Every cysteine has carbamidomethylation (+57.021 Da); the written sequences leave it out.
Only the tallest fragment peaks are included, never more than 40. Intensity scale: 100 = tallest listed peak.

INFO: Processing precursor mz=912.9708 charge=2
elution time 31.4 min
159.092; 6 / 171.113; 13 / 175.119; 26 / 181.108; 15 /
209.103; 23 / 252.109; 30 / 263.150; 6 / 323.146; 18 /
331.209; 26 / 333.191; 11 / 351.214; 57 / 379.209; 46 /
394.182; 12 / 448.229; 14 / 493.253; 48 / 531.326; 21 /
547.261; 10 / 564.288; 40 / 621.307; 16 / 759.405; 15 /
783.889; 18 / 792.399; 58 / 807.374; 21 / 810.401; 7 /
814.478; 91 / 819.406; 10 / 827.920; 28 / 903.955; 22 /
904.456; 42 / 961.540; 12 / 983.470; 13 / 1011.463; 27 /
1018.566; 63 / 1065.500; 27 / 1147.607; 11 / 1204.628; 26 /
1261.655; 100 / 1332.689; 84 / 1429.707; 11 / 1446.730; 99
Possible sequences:
#1 VAAHNAGGEGFPSVTVGVR | 0.99
PTMs: none; Molecular formula: C79H125N25O25; Monoisotopic mass: 1823.9278 Da; Share of listed intensity explained: 91%; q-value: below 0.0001; From protein: N-acetylmuramoyl-L-alanine amidase (MXAN_2814, Q1D8J2); Position in protein: 508-526; Organism: Myxococcus xanthus; Precursor neutral mass: 1823.927 Da
Fragment ions:
b2 171.113
y1 175.119
int(AH-CO) 181.108
int(AH) 209.103
int(HN) 252.109
int(AHN) 323.146
y3 331.209
a4 351.214
b4 379.209
int(AAHN) 394.182
b5 493.253
y5 531.326
b6-NH3 547.261
b6 564.288
b7 621.307
y16-NH3^2 783.889
y16^2 792.399
b9 807.374
y8 814.478
y17-NH3^2 819.406
y17^2 827.920
precursor-NH3^2 904.456
y9 961.540
a11 983.470
b11 1011.463
y10 1018.566
y11 1147.607
y12 1204.628
y13 1261.655
y14 1332.689
y15-NH3 1429.707
y15 1446.730

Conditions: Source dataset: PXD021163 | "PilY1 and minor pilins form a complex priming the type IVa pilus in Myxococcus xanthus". Taxon: Myxococcus xanthus DK 1622. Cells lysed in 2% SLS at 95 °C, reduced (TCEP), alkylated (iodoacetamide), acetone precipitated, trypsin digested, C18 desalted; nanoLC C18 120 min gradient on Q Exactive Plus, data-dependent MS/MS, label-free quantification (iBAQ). Conditions of this sample: strain: DK1622 derivative. The enzyme used for digestion was trypsin.